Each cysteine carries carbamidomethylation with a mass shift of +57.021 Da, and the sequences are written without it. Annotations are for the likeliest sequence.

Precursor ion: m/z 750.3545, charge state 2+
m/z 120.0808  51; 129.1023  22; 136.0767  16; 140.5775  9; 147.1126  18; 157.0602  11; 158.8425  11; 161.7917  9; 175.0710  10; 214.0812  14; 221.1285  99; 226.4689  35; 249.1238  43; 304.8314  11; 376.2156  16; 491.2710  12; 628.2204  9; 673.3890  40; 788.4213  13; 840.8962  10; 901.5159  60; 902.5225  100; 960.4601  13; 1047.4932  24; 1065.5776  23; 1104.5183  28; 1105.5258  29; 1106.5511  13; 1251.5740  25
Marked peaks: {"147.1126": "y1 +K", "376.2156": "y4 +ASA", "673.3890": "y7 +PSL", "788.4213": "y8 +D", "960.4601": "y10 +GD", "1047.4932": "y11 +S", "1104.5183": "y12 +G", "1251.5740": "y13 +F", "249.1238": "b2 +TF", "129.1023": "y1-18", "221.1285": "a2", "120.0808": "Imm-F", "1105.5258": "y12 iso1"}
Shortlist:
1. TFFGSGDDPSLASAK, very strong, 99%
Modifications: none
Chemical formula: C66H98N16O24
Calculated monoisotopic mass: 1498.6940 Da
Precursor error: +0.3 ppm
Backbone bonds with an ion: 8 of 14
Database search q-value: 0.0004
Observed mass: 1498.694 Da

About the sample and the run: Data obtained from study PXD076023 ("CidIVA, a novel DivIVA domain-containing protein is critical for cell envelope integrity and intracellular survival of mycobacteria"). FLAG immunoprecipitation from cell lysates; reduction with TCEP, alkylation with iodoacetamide, trypsin digestion 16 h at 37 °C, C18 cleanup; LC-MS/MS on Orbitrap, Proteome Discoverer results. Recorded for this sample: organism: Mycobacterium smegmatis; material: cell lysate immunoprecipitate; treatment: anti-FLAG pull-down; time: 12 h growth. Peptides were generated by digestion with trypsin. Acquired on orbitrap with HCD.